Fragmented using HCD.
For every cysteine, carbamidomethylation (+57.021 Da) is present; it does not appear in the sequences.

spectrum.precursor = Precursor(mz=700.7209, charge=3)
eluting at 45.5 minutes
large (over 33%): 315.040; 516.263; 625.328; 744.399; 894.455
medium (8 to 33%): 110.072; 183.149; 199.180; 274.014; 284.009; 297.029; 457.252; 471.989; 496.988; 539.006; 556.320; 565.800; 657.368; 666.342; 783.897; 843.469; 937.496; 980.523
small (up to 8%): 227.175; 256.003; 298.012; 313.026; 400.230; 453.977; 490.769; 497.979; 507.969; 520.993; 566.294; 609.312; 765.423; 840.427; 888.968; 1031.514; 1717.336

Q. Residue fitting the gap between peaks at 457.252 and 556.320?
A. They sit 99.068 apart, and that matches valine (V) (residue mass 99.068).

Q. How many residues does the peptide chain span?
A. It contains 20 residues.

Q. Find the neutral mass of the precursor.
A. With 1.00728 as the proton mass, (m/z − 1.00728) × 3 = 2099.141 Da.

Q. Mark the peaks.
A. immonium H at 110.072 | a2 at 199.180 | b2 at 227.175 | y3 at 400.230 | y4 at 457.252 | y9^2 at 490.769 | y5 at 556.320 | y18^3 at 625.328 | y6 at 657.368 | y7 at 744.399 | y15^2 at 783.897 | y8 at 843.469 | y17^2 at 888.968 | y18^2 at 937.496 | y9 at 980.523

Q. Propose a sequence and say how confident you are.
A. LLPPIGTAEVEHVSTVGPQR
Match confidence: secure
Other candidates: none in contention